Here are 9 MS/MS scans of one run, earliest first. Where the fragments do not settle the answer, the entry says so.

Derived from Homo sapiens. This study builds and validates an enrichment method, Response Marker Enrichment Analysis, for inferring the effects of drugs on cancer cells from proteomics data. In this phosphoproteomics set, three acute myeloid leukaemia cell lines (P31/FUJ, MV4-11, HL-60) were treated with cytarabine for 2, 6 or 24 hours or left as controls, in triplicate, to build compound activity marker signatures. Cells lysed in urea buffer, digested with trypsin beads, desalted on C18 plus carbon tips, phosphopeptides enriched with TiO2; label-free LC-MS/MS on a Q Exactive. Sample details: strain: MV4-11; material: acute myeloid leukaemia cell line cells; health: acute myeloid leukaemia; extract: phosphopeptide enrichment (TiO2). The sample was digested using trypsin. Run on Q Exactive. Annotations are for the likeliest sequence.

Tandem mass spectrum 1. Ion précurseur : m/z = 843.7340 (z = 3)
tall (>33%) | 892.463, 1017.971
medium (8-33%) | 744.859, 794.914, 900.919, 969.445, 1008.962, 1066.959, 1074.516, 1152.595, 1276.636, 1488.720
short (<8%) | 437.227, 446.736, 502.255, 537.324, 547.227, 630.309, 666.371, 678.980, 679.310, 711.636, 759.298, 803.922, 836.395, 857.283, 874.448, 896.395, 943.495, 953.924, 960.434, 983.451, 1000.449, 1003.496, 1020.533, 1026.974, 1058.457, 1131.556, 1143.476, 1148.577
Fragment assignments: nothing assigned
Proposed sequence: no reliable match

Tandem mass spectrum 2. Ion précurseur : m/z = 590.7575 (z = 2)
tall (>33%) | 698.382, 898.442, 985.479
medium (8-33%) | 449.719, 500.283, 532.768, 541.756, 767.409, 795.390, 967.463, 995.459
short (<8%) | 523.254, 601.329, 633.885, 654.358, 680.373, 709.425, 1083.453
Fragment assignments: 500.283 (y4); 601.329 (y5 +T); 698.382 (y6 +P); 1083.453 (y9 +SMS[Phospho]); 680.373 (y6-18); 767.409 (y7-98); 898.442 (y8-98); 449.719 (y8-98^2); 985.479 (y9-98)
Proposed sequence: PSMS[Phospho]PTPLDR [fairly high, 90%]

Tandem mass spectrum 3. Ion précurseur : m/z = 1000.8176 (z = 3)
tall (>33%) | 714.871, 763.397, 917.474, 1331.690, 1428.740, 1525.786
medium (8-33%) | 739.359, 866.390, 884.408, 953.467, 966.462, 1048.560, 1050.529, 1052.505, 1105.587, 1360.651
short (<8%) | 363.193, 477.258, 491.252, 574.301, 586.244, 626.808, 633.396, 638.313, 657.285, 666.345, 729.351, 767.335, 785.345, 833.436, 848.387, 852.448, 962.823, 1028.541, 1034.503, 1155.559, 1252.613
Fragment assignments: 666.345 (y5); 1155.559 (y9); 1252.613 (y21^2); 833.436 (b8); 574.301 (b11^2 +ASR)
Proposed sequence: SLHSAHSLASRRSS[Phospho]LSSHSHQSQIYR with an M+1 precursor [very low, 10%] or SLHSAHSLASRRSSLSS[Phospho]HSHQSQIYR with an M+1 precursor [very low, 10%] or SLHSAHSLASRRSSLS[Phospho]SHSHQSQIYR with an M+1 precursor [very low, 10%] or SLHSAHSLASRRS[Phospho]SLSSHSHQSQIYR with an M+1 precursor [very low, 10%]
Localization is not certain.

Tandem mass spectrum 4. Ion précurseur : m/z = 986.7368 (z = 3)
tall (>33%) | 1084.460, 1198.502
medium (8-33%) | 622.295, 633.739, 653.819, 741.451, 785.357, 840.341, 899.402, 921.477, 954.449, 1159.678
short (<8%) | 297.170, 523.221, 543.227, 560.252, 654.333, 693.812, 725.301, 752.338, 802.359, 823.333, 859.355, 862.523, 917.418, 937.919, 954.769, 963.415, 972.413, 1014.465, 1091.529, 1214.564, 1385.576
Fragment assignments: 725.301 (y6); 840.341 (y7 +D); 1084.460 (y9 +PF); 1198.502 (y10 +N); 917.418 (b8-98); 1014.465 (b9-98)
Proposed sequence: TS[Phospho]QQNVYNPSEGSTWNPFDDDNFSK with an M+1 precursor [low, 45%] or TSQQNVYNPSEGS[Phospho]TWNPFDDDNFSK with an M+1 precursor [very low, 15%] or T[Phospho]SQQNVYNPSEGSTWNPFDDDNFSK with an M+1 precursor [very low, 15%] or TSQQNVYNPS[Phospho]EGSTWNPFDDDNFSK with an M+1 precursor [very low, 10%]
Localization is not certain.

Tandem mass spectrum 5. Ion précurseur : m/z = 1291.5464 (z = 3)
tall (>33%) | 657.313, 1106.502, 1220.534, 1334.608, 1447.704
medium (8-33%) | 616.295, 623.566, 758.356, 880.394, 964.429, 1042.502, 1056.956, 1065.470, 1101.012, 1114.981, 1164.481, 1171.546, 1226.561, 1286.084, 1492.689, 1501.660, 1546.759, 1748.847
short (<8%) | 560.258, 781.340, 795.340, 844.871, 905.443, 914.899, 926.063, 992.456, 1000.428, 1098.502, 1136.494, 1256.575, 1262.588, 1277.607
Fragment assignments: 560.258 (y4); 657.313 (y5 +P); 758.356 (y6 +T); 992.456 (y8 +SF); 1106.502 (y9 +N); 1334.608 (y11 +LD); 1447.704 (y12 +L); 1546.759 (y13 +V); 914.899 (y15^2 +S[Phospho]D); 964.429 (y16^2 +V); 1000.428 (b9-98); 795.340 (b14-98^2); 844.871 (b15-98^2); 880.394 (b16-98^2); 1220.534 (b22-98^2)
Proposed sequence: MS[Phospho]FSSNLNHYGMTHVASVS[Phospho]DVLLDNSFTPPC[Carbamidomethyl]QR with an M+1 precursor [very low, 15%] or MSFS[Phospho]SNLNHYGMTHVASVS[Phospho]DVLLDNSFTPPC[Carbamidomethyl]QR with an M+1 precursor [very low, 15%] or MSFSS[Phospho]NLNHYGMTHVASVS[Phospho]DVLLDNSFTPPC[Carbamidomethyl]QR with an M+1 precursor [very low, 15%] or MS[Phospho]FSSNLNHYGMTHVAS[Phospho]VSDVLLDNSFTPPC[Carbamidomethyl]QR with an M+1 precursor [very low, 10%]
Localization is not certain.

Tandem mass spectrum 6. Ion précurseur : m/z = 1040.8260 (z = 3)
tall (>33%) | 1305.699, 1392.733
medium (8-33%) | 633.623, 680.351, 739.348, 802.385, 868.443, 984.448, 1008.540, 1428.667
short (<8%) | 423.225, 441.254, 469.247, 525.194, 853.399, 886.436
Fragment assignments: 423.225 (y3 +FEK); 680.351 (y6 +SAV); 1008.540 (y9 +SQL); 1305.699 (y12 +PTV)
Proposed sequence: FN[Deamidated]GSTEALDKLDADAVS[Phospho]PTVSQLSAVFEK [very low, 30%] or FNGS[Phospho]TEALDKLDADAVSPTVSQLSAVFEK with an M+1 precursor [very low, 15%] or FNGST[Phospho]EALDKLDADAVSPTVSQLSAVFEK with an M+1 precursor [very low, 5%] or FNGSTEALDKLDADAVS[Phospho]PTVSQLSAVFEK with an M+1 precursor [very low, 5%]

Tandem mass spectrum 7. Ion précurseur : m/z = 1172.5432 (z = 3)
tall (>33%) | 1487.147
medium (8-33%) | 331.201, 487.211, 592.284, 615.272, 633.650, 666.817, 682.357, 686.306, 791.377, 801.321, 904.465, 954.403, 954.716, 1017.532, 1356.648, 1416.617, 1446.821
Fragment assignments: 331.201 (y3 +QAI); 1446.821 (y13); 1017.532 (y18^2); 487.211 (b5); 615.272 (b6 +Q); 686.306 (b7 +A); 1487.147 (b28^2)
Proposed sequence: AASEQQADTSGGDS[Phospho]PKDESKPPFSYAQLIVQAI [very low, 25%] or AASEQQADTSGGDSPKDESKPPFSY[Phospho]AQLIVQAI [very low, 10%] or AASEQQADTSGGDSPKDES[Phospho]KPPFSYAQLIVQAI [very low, 5%] or AASEQQADTSGGDSPKDESKPPFS[Phospho]YAQLIVQAI [very low, 5%]
Localization is not certain.

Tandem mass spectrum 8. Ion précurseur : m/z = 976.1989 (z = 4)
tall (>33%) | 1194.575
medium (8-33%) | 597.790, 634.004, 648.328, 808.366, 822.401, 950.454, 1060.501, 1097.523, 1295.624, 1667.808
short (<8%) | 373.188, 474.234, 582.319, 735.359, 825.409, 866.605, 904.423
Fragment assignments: 648.328 (y6); 735.359 (y7 +S); 822.401 (y8 +S); 950.454 (y9 +Q); 1097.523 (y10 +F); 1194.575 (y11 +P); 597.790 (y11^2); 1295.624 (y12 +T); 1667.808 (y15 +PFQ); 808.366 (b8-98); 373.188 (internal PFQ); 474.234 (internal PFQT)
Proposed sequence: GQYYGGS[Phospho]LPNVNQIGSGTMDLPFQTPFQSSGLDTSR with an M+2 precursor [low, 50%] or GQYYGGSLPNVNQIGS[Phospho]GTMDLPFQTPFQSSGLDTSR with an M+2 precursor [very low, 25%] or GQYYGGSLPNVNQIGSGT[Phospho]MDLPFQTPFQSSGLDTSR with an M+2 precursor [very low, 10%]
Localization is not certain.

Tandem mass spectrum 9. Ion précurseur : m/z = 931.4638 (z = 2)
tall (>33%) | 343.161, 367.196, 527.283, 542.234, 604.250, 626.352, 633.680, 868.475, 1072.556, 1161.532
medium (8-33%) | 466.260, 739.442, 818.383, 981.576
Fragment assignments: 343.161 (b3 +NLD); 527.283 (b5 +LA); 626.352 (b6 +V); 739.442 (b7 +L); 868.475 (b8 +E); 981.576 (b9 +L); 604.250 (y6-18)
Proposed sequence: NLDLAVLELMQSSVDNT [fairly high, 90%]